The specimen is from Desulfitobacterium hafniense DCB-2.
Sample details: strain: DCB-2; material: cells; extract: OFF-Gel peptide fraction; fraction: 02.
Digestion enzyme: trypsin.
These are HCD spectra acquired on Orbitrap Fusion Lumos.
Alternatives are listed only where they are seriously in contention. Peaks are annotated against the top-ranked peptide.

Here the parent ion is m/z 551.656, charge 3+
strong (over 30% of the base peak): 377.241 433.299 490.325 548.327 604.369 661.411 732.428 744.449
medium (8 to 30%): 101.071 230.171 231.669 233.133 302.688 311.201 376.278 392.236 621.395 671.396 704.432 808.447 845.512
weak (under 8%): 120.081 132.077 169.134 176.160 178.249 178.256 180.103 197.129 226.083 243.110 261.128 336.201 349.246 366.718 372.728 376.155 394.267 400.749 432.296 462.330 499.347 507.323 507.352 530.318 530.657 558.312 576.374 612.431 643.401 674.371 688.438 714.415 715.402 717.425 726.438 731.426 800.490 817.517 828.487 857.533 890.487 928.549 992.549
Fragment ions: 376.278 is y1 | 433.299 is y2 | 548.327 is y3 | 661.411 is y4 | 808.447 is y5 | 377.241 is b1 | 490.325 is b2 | 604.369 is b3 | 732.428 is b4 | 845.512 is b5 | 992.549 is b6 | 530.318 is y3-H2O | 643.401 is y4-H2O | 744.449 is y5-CH4SO | 857.533 is y6-CH4SO | 714.415 is b4-H2O | 715.402 is b4-NH3 | 828.487 is b5-NH3 | 928.549 is b6-CH4SO | 349.246 is a1 | 462.330 is a2 | 576.374 is a3 | 704.432 is a4 | 817.517 is a5 | 233.133 is int IM(ox)-CO | 243.110 is int NQ | 261.128 is int IM(ox) | 376.155 is int M(ox)LD | 101.071 is imm(Q) | 120.081 is imm(F) | 230.171 is cleaved tag
Peptide call: (tmt)-FINQIM(ox)LDGK(tmt) (99%)
PTMs: a TMT 6/10/11-plex tag on the N-terminus, oxidation on M6 and a TMT 6/10/11-plex tag on K10
Molecular formula: C69[13C]8H127N15[15N]2O20S
Monoisotopic mass: 1651.9373 Da
Explained intensity: 78%
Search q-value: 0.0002
Protein: Small ribosomal subunit protein uS7 (rpsG, B8G1W2)
Protein positions: 26-35
Neutral mass: 1651.946 Da
Residues whose order the peaks leave open: none